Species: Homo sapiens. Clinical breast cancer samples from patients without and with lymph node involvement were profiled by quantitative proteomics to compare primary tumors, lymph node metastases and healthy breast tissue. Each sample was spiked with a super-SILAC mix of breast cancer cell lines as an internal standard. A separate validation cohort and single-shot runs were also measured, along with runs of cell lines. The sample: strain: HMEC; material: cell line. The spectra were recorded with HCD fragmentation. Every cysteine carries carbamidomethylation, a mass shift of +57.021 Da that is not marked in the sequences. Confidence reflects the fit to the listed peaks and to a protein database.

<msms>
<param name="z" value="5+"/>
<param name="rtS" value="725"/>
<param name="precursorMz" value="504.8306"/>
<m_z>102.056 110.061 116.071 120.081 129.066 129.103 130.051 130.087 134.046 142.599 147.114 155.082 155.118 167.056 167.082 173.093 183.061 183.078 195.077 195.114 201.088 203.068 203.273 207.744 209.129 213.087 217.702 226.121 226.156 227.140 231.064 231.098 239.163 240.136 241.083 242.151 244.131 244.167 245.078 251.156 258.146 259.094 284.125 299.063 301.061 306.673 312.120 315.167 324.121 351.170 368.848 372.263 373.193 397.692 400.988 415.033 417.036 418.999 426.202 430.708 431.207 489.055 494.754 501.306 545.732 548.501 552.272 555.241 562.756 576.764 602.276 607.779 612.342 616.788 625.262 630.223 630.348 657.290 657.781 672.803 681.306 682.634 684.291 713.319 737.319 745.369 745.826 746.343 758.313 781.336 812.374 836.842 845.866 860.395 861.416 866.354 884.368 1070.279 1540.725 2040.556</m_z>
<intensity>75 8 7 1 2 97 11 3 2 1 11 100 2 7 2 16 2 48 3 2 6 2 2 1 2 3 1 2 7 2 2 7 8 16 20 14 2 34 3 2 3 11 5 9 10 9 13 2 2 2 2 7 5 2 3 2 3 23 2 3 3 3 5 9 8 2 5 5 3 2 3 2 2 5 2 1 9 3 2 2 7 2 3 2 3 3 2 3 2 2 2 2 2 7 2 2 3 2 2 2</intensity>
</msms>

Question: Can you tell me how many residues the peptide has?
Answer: Its length is 21 residues.

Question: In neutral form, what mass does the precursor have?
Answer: The value is 2519.117 Da, the product of (m/z − 1.00728) and 5.

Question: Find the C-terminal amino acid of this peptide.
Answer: Lysine (K).

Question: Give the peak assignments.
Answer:
- y1 +K, 147.11
- y2 +P, 244.17
- y3 +K, 372.26
- y4 +E, 501.31
- y4^2, 251.16
- y5 +E, 630.35
- y6 +D, 745.37
- y6^2, 373.19
- y7 +D, 860.40
- y7^2, 430.71
- y8^2 +K, 494.75
- y9^2 +D, 552.27
- y10^2 +E, 616.79
- y11^2 +E, 681.31
- y12^2 +E, 745.83
- y15^3 +GEK, 602.28
- b2 +EA, 201.09
- y1-H2O, 129.10
- y1-NH3, 130.09
- y2-H2O, 226.16
- y2-NH3, 227.14
- y4-H2O^2, 242.15
- y5-H2O, 612.34
- y5-H2O^2, 306.67
- y10-H2O^2, 607.78
- y11-NH3^2, 672.80
- y12-NH3^2, 737.32
- b2-H2O, 183.08
- b3-H2O, 312.12
- b8-H2O, 884.37
- b13-NH3^2, 758.31
- a1, 102.06
- a2, 173.09
- internal-DD-CO, 203.07
- internal-DD, 231.06
- internal-EE-CO, 231.10
- internal-EK-H2O, 240.14
- internal-EE-H2O, 241.08
- internal-DK, 244.13
- internal-ED, 245.08
- internal-EK, 258.15
- internal-EE, 259.09
- internal-EKG, 315.17
- y7^2 iso1, 431.21

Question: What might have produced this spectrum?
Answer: EAEEEKGEKEEEDKDDEEKPK
Confidence in the match: 0.99

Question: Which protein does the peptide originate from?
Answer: Heat shock protein HSP 90-beta (HSP90AB1, P08238), residues 229 to 249 (other genes whose proteins hold it: 1).

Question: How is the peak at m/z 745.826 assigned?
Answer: m/z 745.826, ion y12^2, the last 12 residues (EEEDKDDEEKPK), charge 2+.

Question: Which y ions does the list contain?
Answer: y1, y2, y3, y4, y5, y6, y7, y8, y9, y10, y11, y12 and y15.